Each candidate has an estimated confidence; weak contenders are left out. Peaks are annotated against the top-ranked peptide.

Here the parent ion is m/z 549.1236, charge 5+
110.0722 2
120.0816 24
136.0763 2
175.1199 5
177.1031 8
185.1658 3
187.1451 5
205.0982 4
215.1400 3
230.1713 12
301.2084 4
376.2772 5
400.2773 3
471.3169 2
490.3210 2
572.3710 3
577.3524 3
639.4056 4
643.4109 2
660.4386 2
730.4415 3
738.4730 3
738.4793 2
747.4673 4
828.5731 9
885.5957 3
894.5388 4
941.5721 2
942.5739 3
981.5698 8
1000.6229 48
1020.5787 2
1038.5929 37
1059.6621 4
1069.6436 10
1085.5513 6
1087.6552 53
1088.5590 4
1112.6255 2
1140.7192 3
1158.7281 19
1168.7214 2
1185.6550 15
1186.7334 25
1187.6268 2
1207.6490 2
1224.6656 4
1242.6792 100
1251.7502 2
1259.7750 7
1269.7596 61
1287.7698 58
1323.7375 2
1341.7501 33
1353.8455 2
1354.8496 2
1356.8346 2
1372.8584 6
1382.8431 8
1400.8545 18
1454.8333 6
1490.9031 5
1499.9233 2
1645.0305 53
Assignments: 175.1199 is y1 | 660.4386 is y4 | 747.4673 is y5 | 894.5388 is y6 | 981.5698 is y7 | 1038.5929 is y8 | 1185.6550 is y9 | 1242.6792 is y10 | 1341.7501 is y11 | 1454.8333 is y12 | 301.2084 is b1 | 400.2773 is b2 | 471.3169 is b3 | 828.5731 is b4 | 885.5957 is b5 | 1000.6229 is b6 | 1087.6552 is b7 | 1186.7334 is b8 | 1287.7698 is b9 | 1400.8545 is b10 | 1499.9233 is b11 | 572.3710 is y3-NH3 | 643.4109 is y4-NH3 | 730.4415 is y5-NH3 | 1020.5787 is y8-H2O | 1224.6656 is y10-H2O | 1323.7375 is y11-H2O | 1069.6436 is b7-H2O | 1168.7214 is b8-H2O | 1269.7596 is b9-H2O | 1382.8431 is b10-H2O | 1059.6621 is a7 | 1158.7281 is a8 | 1259.7750 is a9 | 1372.8584 is a10 | 177.1031 is internal-GF-CO | 187.1451 is internal-TL-CO | 205.0982 is internal-GF | 215.1400 is internal-TL | 120.0816 is Imm-F | 230.1713 is whole tag
Best hit: [TMT6plex]-AVAK[TMT6plex]GDSVTLVGFGSFSAGK[TMT6plex]R (near certain, 99%)
Formula: C115[13C]12H208N29[15N]3O34 | Error: -1.0 ppm | Cleavages seen: 18 of 20 | Protein match: DNA-binding protein HU family (hupB3, Q0K1U9) | Location: 35-55 | Precursor neutral mass: 2740.582 Da | Order not fixed by the main ion series: A18-K20

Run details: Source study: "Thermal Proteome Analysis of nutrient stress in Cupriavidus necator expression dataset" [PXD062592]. The sample material stems from Cupriavidus necator H16. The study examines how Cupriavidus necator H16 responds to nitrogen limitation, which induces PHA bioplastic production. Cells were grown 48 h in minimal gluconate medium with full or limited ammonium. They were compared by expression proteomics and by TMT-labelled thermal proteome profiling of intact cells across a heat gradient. Experimental condition: strain: H16; material: cells. The protease used was trypsin. Note that the instrument was Q Exactive. Fragment m/z values are singly charged equivalents where a charge could be assigned, and as recorded otherwise.